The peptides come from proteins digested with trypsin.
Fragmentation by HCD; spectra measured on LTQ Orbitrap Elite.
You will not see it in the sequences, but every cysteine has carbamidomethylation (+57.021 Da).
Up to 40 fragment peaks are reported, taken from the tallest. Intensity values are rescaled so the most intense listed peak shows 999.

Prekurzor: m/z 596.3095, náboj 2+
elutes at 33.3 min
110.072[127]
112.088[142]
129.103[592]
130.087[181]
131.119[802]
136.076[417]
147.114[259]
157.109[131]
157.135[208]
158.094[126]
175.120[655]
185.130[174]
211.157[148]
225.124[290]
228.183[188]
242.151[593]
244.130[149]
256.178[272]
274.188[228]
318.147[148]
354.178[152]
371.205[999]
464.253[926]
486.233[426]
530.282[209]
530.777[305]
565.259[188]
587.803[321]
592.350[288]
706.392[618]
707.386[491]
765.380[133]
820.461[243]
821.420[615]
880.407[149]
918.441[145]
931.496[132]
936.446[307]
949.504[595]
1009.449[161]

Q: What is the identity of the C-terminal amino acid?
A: Arginine, R.

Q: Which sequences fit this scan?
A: RVN[+0.9840]DYPTAVR
Confidence in the match: 99%

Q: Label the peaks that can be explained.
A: immonium R-NH3 at 112.088; immonium Y at 136.076; y1-H2O at 157.109; y1-NH3 at 158.094; y1 at 175.120; a2 at 228.183; b2 at 256.178; y2 at 274.188; b3-NH3 at 354.178; b3 at 371.205; b4 at 486.233; prec-NH3^2 at 587.803; y6 at 706.392; y7 at 821.420; b8 at 918.441; y8 at 936.446

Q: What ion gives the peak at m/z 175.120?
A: The ion y1 gives the peak at m/z 175.120; it corresponds to the last residue (R), charge 1+.

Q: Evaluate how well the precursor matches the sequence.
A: The calculated m/z comes out at 596.3095, for an error of +0.1 ppm.